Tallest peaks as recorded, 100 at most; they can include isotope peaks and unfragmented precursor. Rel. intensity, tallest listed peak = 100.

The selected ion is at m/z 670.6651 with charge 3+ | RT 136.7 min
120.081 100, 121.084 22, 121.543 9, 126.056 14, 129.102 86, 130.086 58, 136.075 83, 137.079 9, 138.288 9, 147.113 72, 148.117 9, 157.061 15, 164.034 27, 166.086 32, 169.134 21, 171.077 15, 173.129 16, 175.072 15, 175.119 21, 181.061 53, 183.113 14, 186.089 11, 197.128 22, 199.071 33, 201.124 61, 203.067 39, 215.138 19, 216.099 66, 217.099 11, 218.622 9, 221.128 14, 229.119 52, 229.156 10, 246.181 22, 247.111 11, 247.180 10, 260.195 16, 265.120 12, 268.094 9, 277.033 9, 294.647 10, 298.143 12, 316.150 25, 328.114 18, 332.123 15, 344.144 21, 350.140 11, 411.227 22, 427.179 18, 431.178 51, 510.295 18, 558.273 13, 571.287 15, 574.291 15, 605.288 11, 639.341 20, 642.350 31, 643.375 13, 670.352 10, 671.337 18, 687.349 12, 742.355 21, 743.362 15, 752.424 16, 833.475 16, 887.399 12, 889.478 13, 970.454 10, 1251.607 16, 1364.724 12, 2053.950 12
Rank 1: SQSDLDITFNHLETYVK
How sure: 0.99
Molecular formula: C89H136N22O31 | Calculated monoisotopic mass: 2008.9742 Da | Precursor error: -0.4 ppm | Share of listed intensity explained: 48% | From protein: Glutamate--cysteine ligase (gshA, B4EUV9) | Residues the ladder does not order: S1-Q2, S3-D6, I7-N10, T14-Y15
Peaks accounted for: 147.11 [y1] | 246.18 [y2] | 510.30 [y4] | 639.34 [y5] | 752.42 [y6] | 889.48 [y7] | 1364.72 [y11] | 216.10 [b2] | 129.10 [y1-H2O] | 130.09 [y1-NH3] | 229.16 [y2-NH3] | 199.07 [b2-NH3] | 742.36 [b13-NH3 2+] | 298.14 [SDL-H2O internal] | 316.15 [SDL internal] | 344.14 [DLD internal] | 431.18 [SDLD internal] | 120.08 [F immonium] | 136.08 [Y immonium] | 121.08 [F immonium 13C] | 137.08 [Y immonium 13C] | 148.12 [y1 13C] | 217.10 [b2 13C]

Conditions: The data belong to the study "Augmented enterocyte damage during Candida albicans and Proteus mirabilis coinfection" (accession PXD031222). The study's record names Candida albicans and Proteus mirabilis HI4320. Digest: trypsin. Instrument of acquisition: Q Exactive HF.